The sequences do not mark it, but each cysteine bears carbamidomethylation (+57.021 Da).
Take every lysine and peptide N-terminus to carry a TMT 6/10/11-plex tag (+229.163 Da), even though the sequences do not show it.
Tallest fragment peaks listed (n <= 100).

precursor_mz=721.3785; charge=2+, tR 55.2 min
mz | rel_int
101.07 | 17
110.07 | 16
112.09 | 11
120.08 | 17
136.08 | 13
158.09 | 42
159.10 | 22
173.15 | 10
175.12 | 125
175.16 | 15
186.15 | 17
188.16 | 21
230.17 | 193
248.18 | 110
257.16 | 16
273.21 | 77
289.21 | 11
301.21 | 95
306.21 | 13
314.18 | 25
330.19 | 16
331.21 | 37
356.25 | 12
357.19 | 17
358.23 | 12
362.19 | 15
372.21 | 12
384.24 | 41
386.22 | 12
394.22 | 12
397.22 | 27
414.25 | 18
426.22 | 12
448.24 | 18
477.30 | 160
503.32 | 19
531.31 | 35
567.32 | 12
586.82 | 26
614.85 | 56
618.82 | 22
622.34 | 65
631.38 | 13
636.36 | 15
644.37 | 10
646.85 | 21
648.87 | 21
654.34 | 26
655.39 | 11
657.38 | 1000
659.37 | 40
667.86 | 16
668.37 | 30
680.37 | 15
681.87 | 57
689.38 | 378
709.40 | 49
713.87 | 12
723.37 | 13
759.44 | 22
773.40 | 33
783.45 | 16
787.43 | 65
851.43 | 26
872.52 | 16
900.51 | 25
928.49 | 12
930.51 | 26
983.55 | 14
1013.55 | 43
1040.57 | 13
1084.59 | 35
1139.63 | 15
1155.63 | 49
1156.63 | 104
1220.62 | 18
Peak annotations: 101.07 -> imm. Q | 112.09 -> imm. R-NH3 | 120.08 -> imm. F | 158.09 -> y1-NH3 | 175.12 -> y1 | 230.17 -> whole tag | 257.16 -> y2-NH3 | 273.21 -> a1 | 301.21 -> b1 | 314.18 -> y3-NH3 | 331.21 -> y3 | 384.24 -> b2-CH4SO | 414.25 -> y4-CH4SO | 448.24 -> b2 | 531.31 -> b3-CH4SO | 567.32 -> a3 | 655.39 -> y6-CH4SO | 659.37 -> b4-CH4SO | 689.38 -> p-CH4SO(2+) | 723.37 -> b4 | 783.45 -> y7-CH4SO | 787.43 -> b5-CH4SO | 851.43 -> b5 | 900.51 -> b6-CH4SO | 930.51 -> y8-CH4SO
Peptide: AM(ox)FQQLM(ox)GVR
Estimated probability: 90%
Calculated monoisotopic mass: 1440.7420 Da
Precursor error: +0.3 ppm
Share of listed intensity explained: 36%
Cleavages seen: 6 of 9
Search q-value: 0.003
Protein match: DNA polymerase alpha subunit B (Pola2, P33611)
Protein positions: 208-217
Protein's organism: Mus musculus
Observed mass: 1440.742 Da

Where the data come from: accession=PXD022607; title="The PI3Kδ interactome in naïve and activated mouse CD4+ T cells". Species sampled: Mus musculus. Recorded for this sample: material: CD4+ T cell blasts; extract: streptavidin affinity purification; mixed: p110δ-AviTag vs control pull-down, unstimulated vs TCR-stimulated. The protein sample was treated with trypsin for digestion. Which instrument and fragmentation? Q Exactive Plus and HCD.